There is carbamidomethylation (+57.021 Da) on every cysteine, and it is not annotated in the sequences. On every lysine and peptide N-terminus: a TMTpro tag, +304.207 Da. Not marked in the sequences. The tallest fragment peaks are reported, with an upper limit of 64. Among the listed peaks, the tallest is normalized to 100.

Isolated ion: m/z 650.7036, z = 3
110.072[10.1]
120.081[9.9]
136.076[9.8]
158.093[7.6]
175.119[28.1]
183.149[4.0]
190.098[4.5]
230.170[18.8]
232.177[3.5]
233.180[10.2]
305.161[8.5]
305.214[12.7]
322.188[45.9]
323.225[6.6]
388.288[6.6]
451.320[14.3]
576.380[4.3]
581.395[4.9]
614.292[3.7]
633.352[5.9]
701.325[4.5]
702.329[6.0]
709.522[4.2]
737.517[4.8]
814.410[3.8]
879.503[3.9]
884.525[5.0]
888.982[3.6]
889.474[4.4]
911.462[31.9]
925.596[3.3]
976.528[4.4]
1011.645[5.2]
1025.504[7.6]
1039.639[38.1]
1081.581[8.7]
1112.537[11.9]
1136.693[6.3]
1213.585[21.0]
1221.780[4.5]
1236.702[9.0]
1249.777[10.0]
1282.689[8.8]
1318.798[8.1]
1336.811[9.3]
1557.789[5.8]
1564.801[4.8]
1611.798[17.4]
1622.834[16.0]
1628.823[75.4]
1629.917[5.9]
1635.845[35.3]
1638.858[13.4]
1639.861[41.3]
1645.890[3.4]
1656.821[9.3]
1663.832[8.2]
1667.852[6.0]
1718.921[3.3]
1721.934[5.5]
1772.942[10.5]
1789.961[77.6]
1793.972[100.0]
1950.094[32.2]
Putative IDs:
- KTSNPLSYEFR 0.99
Modifications: only the fixed ones | Chemical formula: C76[13C]14H142N18[15N]4O25 | Theoretical neutral mass: 1949.0868 Da | Bond coverage: 9 of 10 | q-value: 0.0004 | Protein: Thy-1 membrane glycoprotein (THY1, A0A9F2WJ13) | Location: 44-54 | Species: Python bivittatus | Order not fixed by the main ion series: Y8-E9
Annotation: {"immonium F": 120.081, "immonium Y": 136.076, "y1-NH3": 158.093, "y1": 175.119, "y2-NH3": 305.161, "cleaved tag": 305.214, "y2": 322.188, "y4": 614.292, "y5": 701.325, "a1": 709.522, "b1": 737.517, "y6": 814.410, "y7": 911.462, "b3": 925.596, "a4": 1011.645, "y8": 1025.504, "b4": 1039.639, "y9": 1112.537, "b5": 1136.693, "y10": 1213.585, "a6": 1221.780, "b6": 1249.777, "b7-H2O": 1318.798, "b7": 1336.811, "precursor": 1950.094}

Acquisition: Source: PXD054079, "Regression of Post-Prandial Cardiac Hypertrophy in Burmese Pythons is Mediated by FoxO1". Organism: Python bivittatus. Experimental condition: material: heart ventricle tissue; mixed: pooled feeding timepoints (TMT multiplex). For digestion, trypsin was used. The mass spectrometer used for acquisition was Q Exactive HF-X. The software merged each recognised isotope cluster into one peak at charge 1.